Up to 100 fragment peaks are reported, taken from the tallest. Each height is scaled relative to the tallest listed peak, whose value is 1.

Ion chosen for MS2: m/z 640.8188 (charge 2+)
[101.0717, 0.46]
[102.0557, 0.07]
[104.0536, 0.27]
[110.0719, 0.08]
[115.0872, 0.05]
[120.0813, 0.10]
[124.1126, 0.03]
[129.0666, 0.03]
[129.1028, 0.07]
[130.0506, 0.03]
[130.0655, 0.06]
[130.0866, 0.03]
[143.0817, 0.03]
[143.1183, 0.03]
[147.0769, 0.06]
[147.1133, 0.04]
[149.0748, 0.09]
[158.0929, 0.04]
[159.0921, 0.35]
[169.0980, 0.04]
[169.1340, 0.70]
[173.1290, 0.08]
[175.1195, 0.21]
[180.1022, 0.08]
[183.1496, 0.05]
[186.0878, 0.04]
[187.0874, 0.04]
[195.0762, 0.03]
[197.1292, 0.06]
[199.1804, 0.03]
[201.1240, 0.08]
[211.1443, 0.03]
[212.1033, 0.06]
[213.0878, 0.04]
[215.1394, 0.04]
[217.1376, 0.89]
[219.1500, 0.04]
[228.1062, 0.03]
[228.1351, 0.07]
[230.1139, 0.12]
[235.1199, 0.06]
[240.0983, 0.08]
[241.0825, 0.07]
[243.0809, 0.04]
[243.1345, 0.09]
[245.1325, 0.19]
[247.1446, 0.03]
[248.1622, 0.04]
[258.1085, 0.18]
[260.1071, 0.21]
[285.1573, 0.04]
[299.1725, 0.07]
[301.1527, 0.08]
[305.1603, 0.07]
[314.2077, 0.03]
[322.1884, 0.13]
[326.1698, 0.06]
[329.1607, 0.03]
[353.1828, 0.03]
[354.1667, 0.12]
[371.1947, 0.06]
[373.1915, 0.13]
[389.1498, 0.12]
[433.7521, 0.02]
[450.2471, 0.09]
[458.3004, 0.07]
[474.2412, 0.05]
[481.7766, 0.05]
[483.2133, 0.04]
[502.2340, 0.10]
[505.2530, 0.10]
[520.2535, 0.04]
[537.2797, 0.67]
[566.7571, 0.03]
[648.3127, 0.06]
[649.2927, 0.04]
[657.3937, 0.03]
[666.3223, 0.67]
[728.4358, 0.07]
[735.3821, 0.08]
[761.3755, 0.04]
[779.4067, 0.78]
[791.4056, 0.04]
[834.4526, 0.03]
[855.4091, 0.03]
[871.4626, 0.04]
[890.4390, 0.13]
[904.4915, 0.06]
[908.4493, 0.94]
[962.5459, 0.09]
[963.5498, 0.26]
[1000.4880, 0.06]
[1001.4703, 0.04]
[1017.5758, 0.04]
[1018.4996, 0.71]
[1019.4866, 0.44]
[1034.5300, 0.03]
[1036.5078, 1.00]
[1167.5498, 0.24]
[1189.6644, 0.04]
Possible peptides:
1. IMQELESQFR: 0.99
Chemical formula: C55H89N15O18S; Theoretical neutral mass: 1279.6231 Da; Precursor error: -0.0 ppm; Cleavages seen: 9 of 9; Species: Streptomyces rimosus; Order not shown by the fragments: none
Peak identities:
175.1195,y(1)+
322.1884,y(2)+
450.2471,y(3)+
537.2797,y(4)+
666.3223,y(5)+
779.4067,y(6)+
908.4493,y(7)+
1036.5078,y(8)+
1167.5498,y(9)+
245.1325,b(2)+
373.1915,b(3)+
502.2340,b(4)+
158.0929,y(1)-NH3+
305.1603,y(2)-NH3+
520.2535,y(4)-NH3+
648.3127,y(5)-H2O+
649.2927,y(5)-NH3+
890.4390,y(7)-H2O+
1018.4996,y(8)-H2O+
1019.4866,y(8)-NH3+
217.1376,a(2)+
474.2412,a(4)+
215.1394,int. EL-CO
230.1139,int. QE-CO
240.0983,int. QE-H2O
243.1345,int. EL
258.1085,int. QE
260.1071,int. MQ
353.1828,int. QEL-H2O
371.1947,int. QEL
389.1498,int. MQE
101.0717,immonium Q
102.0557,immonium E
104.0536,immonium M
120.0813,immonium F

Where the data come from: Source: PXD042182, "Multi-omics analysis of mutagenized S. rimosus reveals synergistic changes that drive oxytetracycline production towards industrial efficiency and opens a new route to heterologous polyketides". The sample originates from Streptomyces rimosus subsp. rimosus. Experimental condition: material: cells. Cleaved with trypsin. Acquired on Q Exactive HF. Peaks come from MaxQuant's processed lists, in which most multiply charged fragments are given as 1+.